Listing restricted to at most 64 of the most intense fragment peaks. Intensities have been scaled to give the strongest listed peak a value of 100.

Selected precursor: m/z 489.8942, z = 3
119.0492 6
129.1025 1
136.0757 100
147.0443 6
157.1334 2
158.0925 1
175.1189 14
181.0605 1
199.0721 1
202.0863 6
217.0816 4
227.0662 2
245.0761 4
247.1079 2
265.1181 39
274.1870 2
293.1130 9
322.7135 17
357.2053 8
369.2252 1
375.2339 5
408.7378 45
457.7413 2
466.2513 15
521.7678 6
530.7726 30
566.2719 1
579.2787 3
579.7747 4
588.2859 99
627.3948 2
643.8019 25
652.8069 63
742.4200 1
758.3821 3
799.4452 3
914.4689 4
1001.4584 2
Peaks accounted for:
- y1 +R, 175.1189
- y2 +V, 274.1870
- y3 +T, 375.2339
- y5++ +RI, 322.7135
- y7++ +GD, 408.7378
- y8++ +D, 466.2513
- y9++ +E, 530.7726
- y10++ +D, 588.2859
- y11++ +E, 652.8069
- b2 +YE, 293.1130
- y1-NH3, 158.0925
- y5-NH3, 627.3948
- y6-NH3, 742.4200
- y7-NH3, 799.4452
- y8-NH3, 914.4689
- y8-NH3++, 457.7413
- y9-H2O++, 521.7678
- y10-H2O++, 579.2787
- y10-NH3++, 579.7747
- y11-H2O++, 643.8019
- a2, 265.1181
- internal ED-CO, 217.0816
- internal ED-H2O, 227.0662
- internal ED, 245.0761
- imm Y, 136.0757
Top candidate: YEDEDGDRITVR [99%]
PTMs: none
Theoretical neutral mass: 1466.6638 Da
Explained intensity: 92%
Bonds covered: 9 of 11
From protein: Dual specificity mitogen-activated protein kinase kinase 5 (MAP2K5, Q13163)
Protein's organism: Homo sapiens
Observed mass: 1466.661 Da
Order not fixed by the main ion series: G6-D7, R8-I9

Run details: Organism(s): Homo sapiens. Dissociation method: HCD.